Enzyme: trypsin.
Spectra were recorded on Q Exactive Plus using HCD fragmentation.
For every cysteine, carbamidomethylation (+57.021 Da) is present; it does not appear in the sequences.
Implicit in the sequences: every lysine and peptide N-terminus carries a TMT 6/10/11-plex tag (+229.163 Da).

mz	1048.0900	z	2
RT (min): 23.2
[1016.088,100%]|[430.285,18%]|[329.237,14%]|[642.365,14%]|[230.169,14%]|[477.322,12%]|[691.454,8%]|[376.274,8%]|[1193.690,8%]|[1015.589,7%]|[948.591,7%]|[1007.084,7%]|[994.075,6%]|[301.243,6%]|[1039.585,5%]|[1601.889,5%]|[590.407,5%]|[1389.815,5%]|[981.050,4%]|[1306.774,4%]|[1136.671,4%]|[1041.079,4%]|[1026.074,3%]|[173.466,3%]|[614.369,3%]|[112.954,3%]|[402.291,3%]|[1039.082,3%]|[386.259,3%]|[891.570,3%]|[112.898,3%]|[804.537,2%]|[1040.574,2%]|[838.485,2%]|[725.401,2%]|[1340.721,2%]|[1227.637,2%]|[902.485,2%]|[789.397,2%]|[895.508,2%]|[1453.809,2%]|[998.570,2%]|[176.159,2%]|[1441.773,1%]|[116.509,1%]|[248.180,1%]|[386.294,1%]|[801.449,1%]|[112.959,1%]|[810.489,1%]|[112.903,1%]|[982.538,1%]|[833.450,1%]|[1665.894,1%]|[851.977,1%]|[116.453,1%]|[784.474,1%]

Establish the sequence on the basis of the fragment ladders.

The precursor at m/z 1048.0900 with charge 2+ has a neutral mass of 2094.165 Da.

y ions, from the C-terminus, starting at water plus a proton (19.018):
y1 376.274: +357.256 = K(+229.16)
y2 477.322: +101.048 = T
y3 590.407: +113.085 = L/I
y4 691.454: +101.047 = T
y5 804.537: +113.083 = L/I
y6 891.570: +87.033 = S
y7 948.591: +57.021 = G
y9 1136.671: +188.080 = a gap, perhaps G + M, or S + T
y10 1193.690: +57.019 = G
y11 1306.774: +113.084 = L/I
y12 1453.809: +147.035 = M(+15.99)
y14 1665.894: +212.085 = a gap, perhaps D + P
What remains between the final y ion and the whole peptide (MH+)? 429.28 = a gap, perhaps L/I + S, or T + V, after taking off the terminal +229.16

Reading from the N-terminal end, the b series starts at a proton (1.007):
b1 329.237: +328.230 = V with the terminal +229.16
b2 430.285: +101.048 = T
b4 642.365: +212.080 = a gap, perhaps D + P
b5 789.397: +147.032 = M(+15.99)
b6 902.485: +113.088 = L/I

Partial sequence: VT(212.080 Da)M(+15.99)LG(188.080 Da)GSLTLTK. Mass does not tell L from I, so L stands for either.

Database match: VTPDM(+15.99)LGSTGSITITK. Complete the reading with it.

212.080: PD, 212.080 by calculation
188.080: ST, 188.080 by calculation
The peptide's calculated mass is 2094.165 Da.

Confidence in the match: 0.99
Fragment ions: 230.169 -> cleaved tag, 301.243 -> a1, 329.237 -> b1, 376.274 -> y1, 402.291 -> a2, 430.285 -> b2, 477.322 -> y2, 590.407 -> y3, 614.369 -> a4, 642.365 -> b4, 691.454 -> y4, 725.401 -> b5-64, 789.397 -> b5, 801.449 -> y14-64(2+), 804.537 -> y5, 833.450 -> y14(2+), 838.485 -> b6-64, 891.570 -> y6, 895.508 -> b7-64, 902.485 -> b6, 948.591 -> y7, 982.538 -> b8-64, 1016.088 -> p-64(2+), 1039.082 -> p-18(2+), 1039.585 -> p-18(2+)+i, 1136.671 -> y9, 1193.690 -> y10, 1227.637 -> b11-64, 1306.774 -> y11, 1340.721 -> b12-64, 1389.815 -> y12-64, 1441.773 -> b13-64, 1453.809 -> y12, 1601.889 -> y14-64, 1665.894 -> y14